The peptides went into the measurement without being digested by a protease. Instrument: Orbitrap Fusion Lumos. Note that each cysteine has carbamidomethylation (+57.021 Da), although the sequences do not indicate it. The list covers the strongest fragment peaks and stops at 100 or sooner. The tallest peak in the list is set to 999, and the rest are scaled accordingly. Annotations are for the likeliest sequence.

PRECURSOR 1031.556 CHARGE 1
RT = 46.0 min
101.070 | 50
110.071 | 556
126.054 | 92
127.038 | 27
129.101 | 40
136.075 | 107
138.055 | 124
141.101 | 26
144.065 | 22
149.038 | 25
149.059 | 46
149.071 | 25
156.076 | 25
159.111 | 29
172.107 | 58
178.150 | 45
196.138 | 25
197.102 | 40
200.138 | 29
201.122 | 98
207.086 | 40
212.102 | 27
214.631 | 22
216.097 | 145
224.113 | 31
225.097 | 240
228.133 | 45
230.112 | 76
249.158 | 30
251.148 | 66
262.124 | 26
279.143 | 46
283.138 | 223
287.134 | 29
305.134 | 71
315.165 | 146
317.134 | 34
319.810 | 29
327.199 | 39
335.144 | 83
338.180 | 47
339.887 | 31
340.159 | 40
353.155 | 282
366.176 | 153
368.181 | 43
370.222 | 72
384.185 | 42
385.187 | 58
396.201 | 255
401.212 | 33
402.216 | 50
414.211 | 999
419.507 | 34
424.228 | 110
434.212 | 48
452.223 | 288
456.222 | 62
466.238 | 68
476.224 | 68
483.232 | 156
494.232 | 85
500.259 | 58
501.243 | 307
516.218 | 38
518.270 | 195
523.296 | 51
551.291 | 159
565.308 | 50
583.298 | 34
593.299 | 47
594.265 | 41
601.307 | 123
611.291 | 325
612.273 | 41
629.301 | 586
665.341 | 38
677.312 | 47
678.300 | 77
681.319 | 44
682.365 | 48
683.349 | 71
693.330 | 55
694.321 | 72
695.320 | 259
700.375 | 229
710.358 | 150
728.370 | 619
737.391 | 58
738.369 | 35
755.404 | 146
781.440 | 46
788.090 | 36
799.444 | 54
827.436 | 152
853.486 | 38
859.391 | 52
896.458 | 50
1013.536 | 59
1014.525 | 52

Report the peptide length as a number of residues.
Number of residues: 9.

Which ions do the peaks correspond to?
- 101.070: Imm-Q
- 110.071: Imm-H
- 136.075: Imm-Y
- 197.102: HS-CO internal
- 200.138: QV-CO internal
- 207.086: HS-H2O internal
- 216.097: SQ internal
- 225.097: HS internal
- 228.133: QV internal
- 249.158: a2
- 251.148: LH internal
- 315.165: SQV internal
- 327.199: QVV internal
- 335.144: HSQ-H2O internal
- 338.180: LHS internal
- 353.155: HSQ internal
- 414.211: b3
- 452.223: HSQV internal
- 466.238: LHSQ internal
- 483.232: b4-H2O
- 501.243: b4
- 601.307: a5
- 611.291: b5-H2O
- 612.273: b5-NH3
- 629.301: b5
- 700.375: a6
- 710.358: b6-H2O
- 728.370: b6
- 737.391: y7-H2O
- 738.369: y7-NH3
- 755.404: y7
- 799.444: a7
- 827.436: b7
- 896.458: b8-H2O
- 1013.536: p-H2O
- 1014.525: p-NH3

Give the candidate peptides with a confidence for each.
YLHSQVVSV [confident]

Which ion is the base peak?
The ion at m/z 414.211 is b3, corresponding to the first 3 residues (YLH), charge 1+.